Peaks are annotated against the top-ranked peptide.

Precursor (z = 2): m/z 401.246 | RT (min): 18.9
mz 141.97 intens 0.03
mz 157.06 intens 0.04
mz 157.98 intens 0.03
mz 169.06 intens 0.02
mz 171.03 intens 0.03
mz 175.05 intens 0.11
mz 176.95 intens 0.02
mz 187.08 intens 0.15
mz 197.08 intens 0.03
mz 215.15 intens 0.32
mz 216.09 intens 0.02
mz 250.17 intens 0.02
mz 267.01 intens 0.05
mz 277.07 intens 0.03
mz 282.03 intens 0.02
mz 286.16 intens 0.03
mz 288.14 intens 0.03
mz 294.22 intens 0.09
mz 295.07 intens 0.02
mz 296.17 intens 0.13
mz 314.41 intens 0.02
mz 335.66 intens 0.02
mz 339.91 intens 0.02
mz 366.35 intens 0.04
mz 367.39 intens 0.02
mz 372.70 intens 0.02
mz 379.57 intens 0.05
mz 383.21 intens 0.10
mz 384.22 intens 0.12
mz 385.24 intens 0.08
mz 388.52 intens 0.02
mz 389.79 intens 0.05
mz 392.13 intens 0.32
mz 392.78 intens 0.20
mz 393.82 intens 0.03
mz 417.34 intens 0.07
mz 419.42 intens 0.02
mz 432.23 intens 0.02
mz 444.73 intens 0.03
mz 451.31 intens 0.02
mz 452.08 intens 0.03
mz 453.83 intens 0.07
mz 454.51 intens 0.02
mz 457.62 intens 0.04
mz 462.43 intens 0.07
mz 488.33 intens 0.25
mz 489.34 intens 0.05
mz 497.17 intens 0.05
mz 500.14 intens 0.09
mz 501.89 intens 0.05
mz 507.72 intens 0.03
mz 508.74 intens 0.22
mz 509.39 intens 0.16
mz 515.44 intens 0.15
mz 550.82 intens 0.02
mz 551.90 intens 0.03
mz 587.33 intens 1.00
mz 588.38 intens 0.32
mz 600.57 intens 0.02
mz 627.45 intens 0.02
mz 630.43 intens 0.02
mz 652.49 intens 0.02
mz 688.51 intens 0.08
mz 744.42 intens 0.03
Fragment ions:
175.05  y1+ +R
288.14  y2+ +L
417.34  y3+ +E
488.33  y4+ +A
587.33  y5+ +V
294.22  y5++
688.51  y6+ +T
215.15  b2+ +IT
627.45  b6+
197.08  b2-H2O+
296.17  b3-H2O+
187.08  a2+
286.16  a3+
392.13  parent-H2O++
489.34  y4+ 13C
588.38  y5+ 13C
Peptide call: ITVAELR
Est. probability: 99%
Runners-up: none found
Mods: none
Calculated monoisotopic mass: 800.4756 Da
Share of listed intensity explained: 56%
Bonds covered: 6 of 6
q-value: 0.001

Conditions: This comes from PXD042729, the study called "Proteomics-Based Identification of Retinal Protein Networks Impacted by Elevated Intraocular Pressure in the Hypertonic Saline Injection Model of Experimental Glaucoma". The sample comes from Rattus norvegicus. Conditions of this sample: strain: Brown Norway; material: retina; health: ocular hypertension; treatment: hypertonic saline episcleral vein injection; time: 3 weeks after ocular hypertension. Proteolysis was carried out with trypsin. The measurements were made on LTQ Orbitrap Velos. Fragment masses are of low resolution, good to about 0.5 m/z.